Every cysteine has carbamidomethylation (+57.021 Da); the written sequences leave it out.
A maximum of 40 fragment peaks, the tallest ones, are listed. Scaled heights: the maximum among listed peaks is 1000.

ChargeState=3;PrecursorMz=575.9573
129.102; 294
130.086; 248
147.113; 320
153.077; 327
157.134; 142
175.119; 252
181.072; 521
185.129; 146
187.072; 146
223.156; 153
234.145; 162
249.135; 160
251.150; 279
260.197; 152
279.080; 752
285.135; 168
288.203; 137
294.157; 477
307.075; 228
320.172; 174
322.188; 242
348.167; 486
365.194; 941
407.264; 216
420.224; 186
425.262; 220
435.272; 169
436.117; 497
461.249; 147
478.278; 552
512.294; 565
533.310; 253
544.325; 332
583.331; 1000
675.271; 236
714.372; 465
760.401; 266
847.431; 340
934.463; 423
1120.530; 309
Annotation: y1 147.113, y2 260.197, y3 407.264, y4 544.325, y6 760.401, y7 847.431, y8 934.463, y10 1120.530, b1 181.072, b2 294.157, b3 365.194, b4 478.278, y1-H2O 129.102, y1-NH3 130.086, a1 153.077, int(LA-CO) 157.134, int(LA) 185.129, int(GE) 187.072, int(HF) 285.135
Shortlist:
1. (+43.01)-HLALQGESSSEHFLK, 99%
PTMs: carbamylation on the N-terminus; Theoretical neutral mass: 1724.8482 Da; Mass error: +1.1 ppm; Backbone bonds with an ion: 12 of 14; Protein match: ADP-ribosylhydrolase ARH3 (ADPRS, Q9NX46); Location: 199-213; Taxon: Homo sapiens; Neutral mass: 1724.850 Da

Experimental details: The sample comes from Homo sapiens. The sample: clinical group: histologically normal; time: adult; material: CD4+ T cells; extract: basic reversed-phase peptide fractionation; method: basic reversed-phase fractionation, LTQ Orbitrap Elite; fraction: 05. The technique used to fragment the peptides was HCD.